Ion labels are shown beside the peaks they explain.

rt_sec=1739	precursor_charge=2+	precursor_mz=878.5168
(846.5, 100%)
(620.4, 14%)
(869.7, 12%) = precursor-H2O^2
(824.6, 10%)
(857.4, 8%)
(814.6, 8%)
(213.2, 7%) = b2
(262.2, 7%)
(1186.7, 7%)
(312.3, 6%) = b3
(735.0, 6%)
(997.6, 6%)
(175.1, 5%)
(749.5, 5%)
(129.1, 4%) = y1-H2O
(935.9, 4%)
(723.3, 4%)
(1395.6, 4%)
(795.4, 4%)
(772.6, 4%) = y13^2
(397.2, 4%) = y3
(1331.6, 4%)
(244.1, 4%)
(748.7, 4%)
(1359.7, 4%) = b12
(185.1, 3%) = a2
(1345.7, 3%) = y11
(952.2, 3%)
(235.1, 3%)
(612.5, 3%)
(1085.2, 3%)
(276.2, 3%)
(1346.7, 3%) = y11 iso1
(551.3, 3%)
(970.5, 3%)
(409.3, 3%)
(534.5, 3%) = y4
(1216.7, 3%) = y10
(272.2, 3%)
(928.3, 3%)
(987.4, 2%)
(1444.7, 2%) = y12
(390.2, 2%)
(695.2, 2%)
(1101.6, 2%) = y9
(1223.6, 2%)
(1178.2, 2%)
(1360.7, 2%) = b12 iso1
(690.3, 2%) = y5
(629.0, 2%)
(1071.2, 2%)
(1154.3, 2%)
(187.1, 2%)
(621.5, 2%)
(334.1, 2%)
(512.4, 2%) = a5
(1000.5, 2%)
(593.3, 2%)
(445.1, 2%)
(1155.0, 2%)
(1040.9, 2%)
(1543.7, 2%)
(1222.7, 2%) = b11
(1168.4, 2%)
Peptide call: VLVVEDNALLRHHLK (firm, 99%)
Modified residues: none
Monoisotopic mass: 1755.0155 Da
Backbone bonds with an ion: 8 of 14
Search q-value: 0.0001
Observed mass: 1755.019 Da

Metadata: Cleavage enzyme: trypsin. Instrument and fragmentation method: Orbitrap Fusion, HCD. Low-resolution MS/MS; allow 0.5 m/z on fragment masses.